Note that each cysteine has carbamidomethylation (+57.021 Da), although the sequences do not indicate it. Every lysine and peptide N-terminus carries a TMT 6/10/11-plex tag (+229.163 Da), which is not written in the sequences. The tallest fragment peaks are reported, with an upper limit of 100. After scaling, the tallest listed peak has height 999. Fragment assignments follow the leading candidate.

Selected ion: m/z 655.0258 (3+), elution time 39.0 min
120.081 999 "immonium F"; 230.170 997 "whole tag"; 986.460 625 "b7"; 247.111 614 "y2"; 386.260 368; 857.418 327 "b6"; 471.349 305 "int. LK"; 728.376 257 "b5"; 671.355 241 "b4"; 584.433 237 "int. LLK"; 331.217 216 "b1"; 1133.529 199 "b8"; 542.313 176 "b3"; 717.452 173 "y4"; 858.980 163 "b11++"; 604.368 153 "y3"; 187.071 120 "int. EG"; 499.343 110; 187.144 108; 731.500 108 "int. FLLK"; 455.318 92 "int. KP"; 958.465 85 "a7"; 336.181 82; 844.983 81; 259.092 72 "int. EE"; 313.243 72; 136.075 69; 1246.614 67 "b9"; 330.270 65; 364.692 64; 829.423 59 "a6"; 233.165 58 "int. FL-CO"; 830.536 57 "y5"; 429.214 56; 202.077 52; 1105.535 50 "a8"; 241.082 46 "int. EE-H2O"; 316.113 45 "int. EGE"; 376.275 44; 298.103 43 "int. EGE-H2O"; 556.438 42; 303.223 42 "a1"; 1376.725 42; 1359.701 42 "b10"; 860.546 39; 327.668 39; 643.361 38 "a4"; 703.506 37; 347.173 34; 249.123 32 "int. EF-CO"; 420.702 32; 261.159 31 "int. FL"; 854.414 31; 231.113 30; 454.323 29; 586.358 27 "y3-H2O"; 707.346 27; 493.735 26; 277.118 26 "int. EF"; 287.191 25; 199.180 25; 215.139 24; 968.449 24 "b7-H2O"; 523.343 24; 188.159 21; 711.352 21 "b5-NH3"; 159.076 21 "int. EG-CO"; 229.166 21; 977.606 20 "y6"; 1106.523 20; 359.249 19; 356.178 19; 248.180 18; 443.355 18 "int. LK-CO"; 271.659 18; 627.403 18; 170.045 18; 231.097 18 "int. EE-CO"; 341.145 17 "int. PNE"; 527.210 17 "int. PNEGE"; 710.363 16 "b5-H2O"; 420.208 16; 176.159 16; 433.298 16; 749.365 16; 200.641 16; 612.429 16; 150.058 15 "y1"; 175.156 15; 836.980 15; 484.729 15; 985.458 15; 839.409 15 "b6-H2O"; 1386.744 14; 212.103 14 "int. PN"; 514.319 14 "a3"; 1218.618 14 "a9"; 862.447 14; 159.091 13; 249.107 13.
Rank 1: TPNEGEEFLLKPM
Confidence: 0.99
Modified residues: only the fixed ones
Chemical formula: C83[13C]8H145N17[15N]2O26S
Precursor mass error: +0.9 ppm
Cleavages seen: 11 of 12
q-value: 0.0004
Protein match: Threonine--tRNA ligase (thrS, A0A1Z3W040)
Residues: 321-333
Measured neutral mass: 1962.056 Da

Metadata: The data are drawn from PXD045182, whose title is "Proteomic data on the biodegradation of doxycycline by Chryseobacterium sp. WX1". The analysed material came from Chryseobacterium sp. P567. Protein digestion was performed with trypsin. Mass spectrometer Orbitrap Exploris 480, fragmentation HCD.